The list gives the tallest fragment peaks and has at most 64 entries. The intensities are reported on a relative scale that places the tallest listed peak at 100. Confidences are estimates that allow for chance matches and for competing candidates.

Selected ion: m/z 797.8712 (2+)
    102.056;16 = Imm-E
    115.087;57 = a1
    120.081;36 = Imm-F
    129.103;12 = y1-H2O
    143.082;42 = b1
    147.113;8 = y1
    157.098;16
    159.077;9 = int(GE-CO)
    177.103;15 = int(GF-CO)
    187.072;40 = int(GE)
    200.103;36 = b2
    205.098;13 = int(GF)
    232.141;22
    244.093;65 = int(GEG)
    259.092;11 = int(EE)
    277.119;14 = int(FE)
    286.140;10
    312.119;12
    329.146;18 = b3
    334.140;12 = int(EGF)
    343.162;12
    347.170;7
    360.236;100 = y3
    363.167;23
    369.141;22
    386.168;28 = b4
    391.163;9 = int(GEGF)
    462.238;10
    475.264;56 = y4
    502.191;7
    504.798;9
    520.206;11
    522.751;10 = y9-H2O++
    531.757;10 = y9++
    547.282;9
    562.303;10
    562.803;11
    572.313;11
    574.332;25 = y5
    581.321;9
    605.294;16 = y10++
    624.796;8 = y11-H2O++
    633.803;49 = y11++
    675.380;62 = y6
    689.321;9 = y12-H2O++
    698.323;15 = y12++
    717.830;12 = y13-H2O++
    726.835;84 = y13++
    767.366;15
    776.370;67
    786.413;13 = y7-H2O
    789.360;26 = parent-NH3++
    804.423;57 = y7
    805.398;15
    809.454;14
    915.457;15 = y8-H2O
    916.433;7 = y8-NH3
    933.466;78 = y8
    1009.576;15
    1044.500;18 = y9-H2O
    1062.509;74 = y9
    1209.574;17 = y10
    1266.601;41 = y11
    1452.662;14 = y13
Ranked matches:
1. [Carbamyl]-VGEGFEEETVDGRK (confidence 90%)
Formula: C66H103N19O27
Theoretical neutral mass: 1593.7271 Da
Precursor error: +0.5 ppm
Bond coverage: 12 of 13
Protein: Cellular retinoic acid-binding protein 1 (CRABP1, P29762)
Order taken from the database: G12-R13

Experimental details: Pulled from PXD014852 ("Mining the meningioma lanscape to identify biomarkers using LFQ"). The biological material was derived from Homo sapiens. Snap-frozen tissue washed in PBS, lysed in 8 M urea with sonication, trypsin digested, C18 cleanup; 1 µg peptides on nano-LC Q Exactive, 240 min gradient, label-free DDA. The proteins underwent trypsin digestion. Fragmentation was carried out by HCD, with Q Exactive as the instrument.